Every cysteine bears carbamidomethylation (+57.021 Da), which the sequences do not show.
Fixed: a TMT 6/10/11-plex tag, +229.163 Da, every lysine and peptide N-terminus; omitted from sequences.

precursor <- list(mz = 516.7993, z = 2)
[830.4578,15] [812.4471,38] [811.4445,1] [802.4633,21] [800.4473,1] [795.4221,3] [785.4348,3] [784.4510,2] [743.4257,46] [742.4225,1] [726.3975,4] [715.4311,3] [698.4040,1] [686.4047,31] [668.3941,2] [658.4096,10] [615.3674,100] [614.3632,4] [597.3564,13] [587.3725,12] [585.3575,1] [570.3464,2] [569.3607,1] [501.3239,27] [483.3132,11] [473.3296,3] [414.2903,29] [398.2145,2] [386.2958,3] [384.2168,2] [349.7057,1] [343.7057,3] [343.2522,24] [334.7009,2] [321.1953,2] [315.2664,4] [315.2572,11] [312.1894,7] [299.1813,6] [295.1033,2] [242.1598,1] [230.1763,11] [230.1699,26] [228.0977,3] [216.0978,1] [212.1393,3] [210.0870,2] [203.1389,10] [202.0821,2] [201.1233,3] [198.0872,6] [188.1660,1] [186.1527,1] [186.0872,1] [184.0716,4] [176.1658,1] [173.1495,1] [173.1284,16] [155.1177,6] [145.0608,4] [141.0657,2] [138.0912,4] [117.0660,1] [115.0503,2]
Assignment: IASNAGSIA - 99%
Formula: C41[13C]4H78N11[15N]O15 | Precursor mass error: +2.5 ppm | Intensity explained: 84% | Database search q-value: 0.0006 | Source protein: Large ribosomal subunit protein uL14 (RPL23, P62829) | Position in protein: 132-140 | Protein's organism: Homo sapiens | Order not fixed by the main ion series: I8-A9
Fragment annotation: internal GS-CO (117.0660); internal GS (145.0608); internal SI-CO (173.1284); internal SN-H2O (184.0716); internal NA (186.0872); internal AGS-H2O (198.0872); internal SI (201.1233); internal SN (202.0821); y2 (203.1389); internal AGS (216.0978); intact tag (230.1699); a1 (315.2572); b1 (343.2522); a2 (386.2958); b2 (414.2903); a3 (473.3296); b3-H2O (483.3132); b3 (501.3239); a4 (587.3725); b4-H2O (597.3564); b4 (615.3674); a5 (658.4096); b5-H2O (668.3941); b5 (686.4047); a6 (715.4311); b6-NH3 (726.3975); b6 (743.4257); a7 (802.4633); b7-H2O (812.4471); b7 (830.4578)

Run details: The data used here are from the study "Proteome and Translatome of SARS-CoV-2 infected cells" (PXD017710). The material is from Homo sapiens. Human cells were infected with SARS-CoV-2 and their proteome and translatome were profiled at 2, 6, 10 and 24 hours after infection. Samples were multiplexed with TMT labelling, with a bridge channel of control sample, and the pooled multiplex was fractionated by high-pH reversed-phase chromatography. Experimental condition: run type: fraction series; material: cells; fraction: 3. Proteolysis: trypsin. Data were collected with HCD fragmentation on Q Exactive HF.